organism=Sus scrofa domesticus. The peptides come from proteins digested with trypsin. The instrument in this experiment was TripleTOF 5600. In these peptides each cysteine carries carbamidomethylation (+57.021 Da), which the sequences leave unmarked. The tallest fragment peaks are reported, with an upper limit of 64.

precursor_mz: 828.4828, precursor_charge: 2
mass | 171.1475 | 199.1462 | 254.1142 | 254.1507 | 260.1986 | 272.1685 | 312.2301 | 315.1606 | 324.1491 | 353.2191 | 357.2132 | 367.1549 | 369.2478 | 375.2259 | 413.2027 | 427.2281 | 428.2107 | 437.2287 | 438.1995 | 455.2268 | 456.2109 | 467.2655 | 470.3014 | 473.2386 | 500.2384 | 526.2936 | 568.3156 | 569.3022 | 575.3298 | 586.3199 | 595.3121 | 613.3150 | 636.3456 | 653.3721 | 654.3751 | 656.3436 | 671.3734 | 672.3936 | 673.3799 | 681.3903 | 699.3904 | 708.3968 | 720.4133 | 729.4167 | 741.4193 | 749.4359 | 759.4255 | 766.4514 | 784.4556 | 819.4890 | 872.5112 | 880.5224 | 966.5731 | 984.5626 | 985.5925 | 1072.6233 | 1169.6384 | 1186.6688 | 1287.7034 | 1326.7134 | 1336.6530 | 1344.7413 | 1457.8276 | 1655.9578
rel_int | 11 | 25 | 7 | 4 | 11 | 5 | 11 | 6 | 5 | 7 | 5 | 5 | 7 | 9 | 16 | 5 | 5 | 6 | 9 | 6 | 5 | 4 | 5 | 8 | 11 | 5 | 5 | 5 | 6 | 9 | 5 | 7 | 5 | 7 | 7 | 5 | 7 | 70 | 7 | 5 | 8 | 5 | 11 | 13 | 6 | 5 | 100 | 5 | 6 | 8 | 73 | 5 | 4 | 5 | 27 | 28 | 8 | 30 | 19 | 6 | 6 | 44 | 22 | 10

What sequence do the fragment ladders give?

A precursor at m/z 828.4828 with charge 2+ means a neutral mass of 1654.951 Da.

y-ion series, C-terminus onward, starting at 19.018 (water plus a proton):
y2 260.1986: +241.1808 = tentatively K + L/I, order unknown
y3 375.2259: +115.0273 = D
y5 575.3298: +200.1039 = tentatively L/I + S, or T + V, order unknown
y6 672.3936: +97.0638 = P
y7 759.4255: +87.0319 = S
y8 872.5112: +113.0857 = L/I
y9 985.5925: +113.0813 = L/I
y10 1072.6233: +87.0308 = S
y11 1186.6688: +114.0455 = N
y12 1287.7034: +101.0346 = T
y13 1344.7413: +57.0379 = G
y14 1457.8276: +113.0863 = L/I
Intact peptide (MH+) less the final y ion: 198.13 = a gap consistent with V + V

From the N-terminus, the b series, with one proton (1.007) as its origin:
b2 199.1462: +198.1389 = a gap consistent with V + V
b3 312.2301: +113.0839 = L/I
b4 369.2478: +57.0177 = G
b5 470.3014: +101.0536 = T
b7 671.3734: +201.0720 = tentatively N + S, order unknown
b8 784.4556: +113.0822 = L/I
b10 984.5626: +200.1070 = tentatively L/I + S, or T + V, order unknown

Result: {198.1389}LGTNSLLSP{200.1039}D{241.1808}, incomplete where a mass is shown. Each L may be isoleucine.

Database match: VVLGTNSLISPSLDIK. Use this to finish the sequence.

198.1389 Da is VV, whose residues add up to 198.137.
200.1039 Da is SL, whose residues add up to 200.116.
241.1808 Da is IK, whose residues add up to 241.179.
The whole peptide comes to 1654.951 Da, against 1654.951 measured.

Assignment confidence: near certain
Identified fragments:
260.1986,y2
375.2259,y3
575.3298,y5
672.3936,y6
759.4255,y7
872.5112,y8
985.5925,y9
1072.6233,y10
1186.6688,y11
1287.7034,y12
1344.7413,y13
1457.8276,y14
729.4167,y14++
199.1462,b2
312.2301,b3
369.2478,b4
470.3014,b5
671.3734,b7
784.4556,b8
984.5626,b10
357.2132,y3-H2O
654.3751,y6-H2O
741.4193,y7-H2O
1169.6384,y11-NH3
1326.7134,y13-H2O
720.4133,y14-H2O++
653.3721,b7-H2O
766.4514,b8-H2O
880.5224,b9-NH3
966.5731,b10-H2O
171.1475,a2
819.4890,prec-H2O++
1655.9578,prec
413.2027,int(PSLD)